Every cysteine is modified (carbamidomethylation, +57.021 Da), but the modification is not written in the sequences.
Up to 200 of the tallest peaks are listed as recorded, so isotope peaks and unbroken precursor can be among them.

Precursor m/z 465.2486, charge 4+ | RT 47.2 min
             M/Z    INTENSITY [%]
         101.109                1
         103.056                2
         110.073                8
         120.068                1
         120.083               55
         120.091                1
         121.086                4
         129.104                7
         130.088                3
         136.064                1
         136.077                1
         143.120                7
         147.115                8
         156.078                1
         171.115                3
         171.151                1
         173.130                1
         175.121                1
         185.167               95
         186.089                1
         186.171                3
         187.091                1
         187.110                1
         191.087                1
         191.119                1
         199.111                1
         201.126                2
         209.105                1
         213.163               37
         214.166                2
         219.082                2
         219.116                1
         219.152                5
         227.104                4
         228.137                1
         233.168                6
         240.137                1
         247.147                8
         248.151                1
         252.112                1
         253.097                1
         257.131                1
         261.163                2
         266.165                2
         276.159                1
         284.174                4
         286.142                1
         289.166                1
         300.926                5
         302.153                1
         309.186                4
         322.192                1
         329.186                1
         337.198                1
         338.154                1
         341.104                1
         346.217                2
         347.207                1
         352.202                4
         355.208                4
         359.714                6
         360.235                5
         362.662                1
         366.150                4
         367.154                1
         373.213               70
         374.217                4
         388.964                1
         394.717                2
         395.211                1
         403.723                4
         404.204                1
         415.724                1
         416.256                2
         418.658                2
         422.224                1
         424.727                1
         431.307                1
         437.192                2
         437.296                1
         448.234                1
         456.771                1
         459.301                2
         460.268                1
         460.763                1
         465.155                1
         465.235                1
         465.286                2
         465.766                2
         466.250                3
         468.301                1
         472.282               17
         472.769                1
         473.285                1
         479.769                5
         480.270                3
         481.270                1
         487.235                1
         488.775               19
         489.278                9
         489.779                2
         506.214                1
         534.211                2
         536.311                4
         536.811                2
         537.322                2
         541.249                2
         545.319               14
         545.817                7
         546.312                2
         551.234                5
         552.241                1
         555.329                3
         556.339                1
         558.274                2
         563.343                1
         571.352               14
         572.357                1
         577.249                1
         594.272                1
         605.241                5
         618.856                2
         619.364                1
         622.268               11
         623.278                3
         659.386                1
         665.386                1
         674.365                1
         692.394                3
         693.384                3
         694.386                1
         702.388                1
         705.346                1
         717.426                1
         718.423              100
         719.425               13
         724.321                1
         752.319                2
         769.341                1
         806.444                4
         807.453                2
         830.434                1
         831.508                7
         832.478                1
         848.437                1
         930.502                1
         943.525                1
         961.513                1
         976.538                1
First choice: M(ox)AFANAFLGINHSIAHK (99%)
Modified residues: oxidation on M1; Formula: C84H128N24O22S; Theoretical neutral mass: 1856.9356 Da; Explained intensity: 32%; Cleavages seen: 15 of 16; Observed mass: 1856.965 Da; Residues whose order the peaks leave open: M1-A2
Fragment annotation: y1 +K (147.115); y2 +H (284.174); y3 +A (355.208); y4 +I (468.301); y5 +S (555.329); y6 +H (692.394); y7 +N (806.444); y7++ (403.723); y8++ +I (460.268); y9 +G (976.538); y9++ (488.775); y10++ +L (545.319); y11++ +F (618.856); b2 +M(ox)A (219.082); b3 +F (366.150); b4 +A (437.192); b5 +N (551.234); b6 +A (622.268); b7 +F (769.341); y1-H2O (129.104); y1-NH3 (130.088); y2-H2O (266.165); y5-H2O (537.322); y7-H2O++ (394.717); y7-NH3++ (395.211); y9-H2O++ (479.769); y10-H2O++ (536.311); y13-H2O++ (702.388); b3-CH4SO (302.153); b5-CH4SO (487.235); b5-NH3 (534.211); b6-CH4SO (558.274); b6-NH3 (605.241); b7-CH4SO (705.346); b7-NH3 (752.319); a2 (191.087); a3 (338.154); internal IAH (322.192); immonium K (101.109); immonium H (110.073); immonium F (120.083); immonium F iso1 (121.086); b3 iso1 (367.154); y9-H2O++ iso1 (480.270); y9++ iso1 (489.278); y9++ iso2 (489.779); y10-H2O++ iso1 (536.811); y10++ iso1 (545.817); b5 iso1 (552.241); b6 iso1 (623.278); y7 iso1 (807.453)

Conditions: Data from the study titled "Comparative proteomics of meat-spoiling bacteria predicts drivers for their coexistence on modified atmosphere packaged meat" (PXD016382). Conditions of this sample: material: bacterial cells; medium: meat simulation medium; time: exponential growth phase. The proteins had been digested by trypsin. Peptides were fragmented with HCD and the spectra were recorded on Q Exactive HF-X.